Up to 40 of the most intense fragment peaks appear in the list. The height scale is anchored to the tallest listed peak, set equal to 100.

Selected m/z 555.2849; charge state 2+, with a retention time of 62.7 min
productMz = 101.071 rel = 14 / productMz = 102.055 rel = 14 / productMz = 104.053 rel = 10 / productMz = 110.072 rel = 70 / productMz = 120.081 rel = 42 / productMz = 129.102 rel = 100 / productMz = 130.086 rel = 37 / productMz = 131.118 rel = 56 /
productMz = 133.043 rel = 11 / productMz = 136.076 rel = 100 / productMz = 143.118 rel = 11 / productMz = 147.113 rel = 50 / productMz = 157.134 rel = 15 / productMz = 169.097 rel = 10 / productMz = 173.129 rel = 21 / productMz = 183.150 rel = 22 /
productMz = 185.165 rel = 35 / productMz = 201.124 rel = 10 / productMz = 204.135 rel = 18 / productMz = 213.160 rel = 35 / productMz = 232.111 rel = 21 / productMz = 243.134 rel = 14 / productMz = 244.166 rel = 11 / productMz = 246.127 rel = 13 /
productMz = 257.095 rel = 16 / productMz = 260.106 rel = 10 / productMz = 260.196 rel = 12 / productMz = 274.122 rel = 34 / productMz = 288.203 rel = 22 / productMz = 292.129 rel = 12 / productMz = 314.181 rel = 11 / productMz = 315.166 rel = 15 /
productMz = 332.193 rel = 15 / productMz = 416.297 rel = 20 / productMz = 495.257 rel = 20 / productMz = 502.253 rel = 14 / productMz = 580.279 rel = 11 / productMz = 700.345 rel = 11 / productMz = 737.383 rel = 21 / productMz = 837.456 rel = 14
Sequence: LC(+57.02)VLEYQGK (prob. 99%)
Modified residues: carbamidomethylation on C2
Formula: C49H80N12O15S
Calculated mass: 1108.5587 Da
Precursor error: -3.1 ppm
Explained intensity: 47%
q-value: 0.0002
Species: Mus musculus
Order not fixed by the main ion series: L1-C2, L4-E5
Fragment ions: y1 +K 147.11, y2 +G 204.14, y3 +Q 332.19, y4 +Y 495.26, y6 +LE 737.38, b2 +LC(+57.02) 274.12, y1-H2O 129.10, y1-NH3 130.09, y3-H2O 314.18, y3-NH3 315.17, a2 246.13, imm Q 101.07, imm E 102.06, imm C(cam) 133.04, imm Y 136.08

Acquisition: Sample: Mus musculus. Conditions of this sample: fraction: SAX fraction pH 11. Proteins were proteolysed with trypsin. Ions fragmented via HCD.